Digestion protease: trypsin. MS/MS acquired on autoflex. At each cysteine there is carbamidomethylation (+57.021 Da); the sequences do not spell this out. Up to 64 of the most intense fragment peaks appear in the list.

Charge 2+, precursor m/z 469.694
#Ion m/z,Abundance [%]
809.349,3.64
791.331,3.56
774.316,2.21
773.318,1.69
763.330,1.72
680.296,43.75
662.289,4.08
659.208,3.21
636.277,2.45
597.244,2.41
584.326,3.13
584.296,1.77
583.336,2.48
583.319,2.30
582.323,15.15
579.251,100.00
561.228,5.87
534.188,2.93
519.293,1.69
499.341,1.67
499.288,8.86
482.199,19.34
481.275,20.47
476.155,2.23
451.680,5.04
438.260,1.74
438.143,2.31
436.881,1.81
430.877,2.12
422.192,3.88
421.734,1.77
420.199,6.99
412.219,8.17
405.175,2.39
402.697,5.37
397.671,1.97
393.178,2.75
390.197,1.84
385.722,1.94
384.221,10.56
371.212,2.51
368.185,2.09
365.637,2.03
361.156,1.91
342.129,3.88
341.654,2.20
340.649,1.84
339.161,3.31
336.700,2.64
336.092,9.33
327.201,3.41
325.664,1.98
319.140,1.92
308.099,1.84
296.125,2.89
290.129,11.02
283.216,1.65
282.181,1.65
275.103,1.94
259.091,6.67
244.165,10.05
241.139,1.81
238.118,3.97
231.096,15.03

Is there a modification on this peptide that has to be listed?
Yes. The peptide carries the following: phosphorylation on T6.

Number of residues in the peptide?
Its length is 8 residues.

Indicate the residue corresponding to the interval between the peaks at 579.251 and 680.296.
gap=101.045; residue=threonine (T); residue mass=101.048

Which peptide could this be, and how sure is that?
{"EETPGT[Phospho]PK": 0.99}

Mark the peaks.
231.096: a2, 241.139: y5-H3PO4 2+, 244.165: y2, 259.091: b2, 290.129: y5 2+, 327.201: y3-H3PO4, 336.092: internal PGT[Phospho], 340.649: y6 2+, 342.129: b3-H2O, 384.221: y4-H3PO4, 405.175: y7 2+, 481.275: y5-H3PO4, 482.199: y4, 579.251: y5, 582.323: y6-H3PO4, 597.244: b6-H3PO4, 662.289: y6-H2O, 680.296: y6, 791.331: y7-H2O, 809.349: y7

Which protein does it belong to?
Translocation protein SEC62 (SEC62, Q99442), residues 153 to 160.